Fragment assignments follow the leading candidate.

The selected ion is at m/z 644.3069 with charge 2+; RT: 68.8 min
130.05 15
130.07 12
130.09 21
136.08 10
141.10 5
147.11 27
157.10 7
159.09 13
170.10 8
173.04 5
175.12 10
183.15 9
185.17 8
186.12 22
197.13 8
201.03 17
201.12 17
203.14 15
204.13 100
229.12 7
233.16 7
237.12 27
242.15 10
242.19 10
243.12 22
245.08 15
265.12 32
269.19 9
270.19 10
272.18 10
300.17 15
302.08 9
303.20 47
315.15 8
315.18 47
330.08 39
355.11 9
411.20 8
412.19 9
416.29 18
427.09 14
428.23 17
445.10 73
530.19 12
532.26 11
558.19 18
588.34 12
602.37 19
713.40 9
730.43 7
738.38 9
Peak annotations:
147.11  y1
204.13  y2
303.20  y3
416.29  y4
602.37  y5
730.43  y6
201.03  b2
330.08  b3
445.10  b4
558.19  b5
130.09  y1-NH3
186.12  y2-H2O
713.40  y6-NH3
427.09  b4-H2O
173.04  a2
302.08  a3
530.19  a5
157.10  int(VG)
201.12  int(DL-CO)
229.12  int(DL)
242.15  int(LQ)
245.08  int(ED)
272.18  int(WL-CO)
300.17  int(WL)
315.15  int(QW)
428.23  int(LQW)
159.09  W immonium
Putative IDs:
* C(pyrocam)GEDLQWLVGK (0.75)
Observed mass: 1286.599 Da

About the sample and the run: Sample origin: Equus caballus. The sample: material: synovial fluid; health: healthy; collection: post mortem, abattoir; extract: ProteoMiner low-abundance protein enrichment, on-bead tryptic digest. Digestion protease: trypsin. MS used: Q Exactive.